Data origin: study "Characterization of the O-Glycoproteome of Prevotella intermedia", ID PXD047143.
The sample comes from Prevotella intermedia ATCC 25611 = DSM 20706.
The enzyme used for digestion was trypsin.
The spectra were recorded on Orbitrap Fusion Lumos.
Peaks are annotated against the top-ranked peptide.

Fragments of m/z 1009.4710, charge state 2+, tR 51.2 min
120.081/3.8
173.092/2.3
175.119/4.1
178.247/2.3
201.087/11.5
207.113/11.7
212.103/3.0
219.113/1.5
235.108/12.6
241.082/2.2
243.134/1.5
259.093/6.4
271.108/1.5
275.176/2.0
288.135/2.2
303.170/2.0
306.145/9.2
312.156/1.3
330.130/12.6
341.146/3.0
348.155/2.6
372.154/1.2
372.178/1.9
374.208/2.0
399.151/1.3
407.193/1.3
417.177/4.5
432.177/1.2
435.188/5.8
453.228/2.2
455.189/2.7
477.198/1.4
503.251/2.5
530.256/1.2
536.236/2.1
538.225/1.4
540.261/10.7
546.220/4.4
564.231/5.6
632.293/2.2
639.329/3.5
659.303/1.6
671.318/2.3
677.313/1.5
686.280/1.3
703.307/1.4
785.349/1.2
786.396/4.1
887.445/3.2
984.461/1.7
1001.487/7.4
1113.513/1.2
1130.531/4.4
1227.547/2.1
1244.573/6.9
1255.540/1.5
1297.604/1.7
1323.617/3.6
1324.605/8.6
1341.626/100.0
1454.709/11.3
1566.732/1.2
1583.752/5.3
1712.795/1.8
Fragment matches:
y(1) +R 175.12
y(3) +FM 453.23
y(4) +S 540.26
y(5) +V 639.33
y(6) +F 786.40
y(7) +T 887.45
y(8) +N 1001.49
y(9) +E 1130.53
y(10) +N 1244.57
y(11) +P 1341.63
y(11)++ 671.32
y(12) +L 1454.71
y(13) +E 1583.75
b(2) +SF 235.11
b(3) +A 306.15
b(4) +E 435.19
b(5) +E 564.23
b(6) +L 677.31
b(15) 1712.80
y(8)-NH3 984.46
y(9)-NH3 1113.51
y(10)-NH3 1227.55
y(11)-H2O 1323.62
y(11)-NH3 1324.61
y(13)-NH3 1566.73
b(3)-H2O 288.14
b(4)-H2O 417.18
b(5)-H2O 546.22
b(6)-H2O 659.30
a(2) 207.11
a(4) 407.19
a(5) 536.24
int. AE-CO 173.09
int. AE 201.09
int. PN 212.10
int. FA 219.11
int. EE-H2O 241.08
int. EL 243.13
int. EE 259.09
int. AEE 330.13
int. PNE 341.15
int. FAE 348.16
int. EEL 372.18
int. PNEN 455.19
int. FAEE 477.20
int. PNENTF 703.31
imm(F) 120.08
What it could be:
  SFAEELPNENTFVSFMR (99%)
Modified residues: none; Calculated mass: 2016.9251 Da; Mass error: +1.1 ppm; Intensity explained: 92%; Bonds covered: 15 of 16; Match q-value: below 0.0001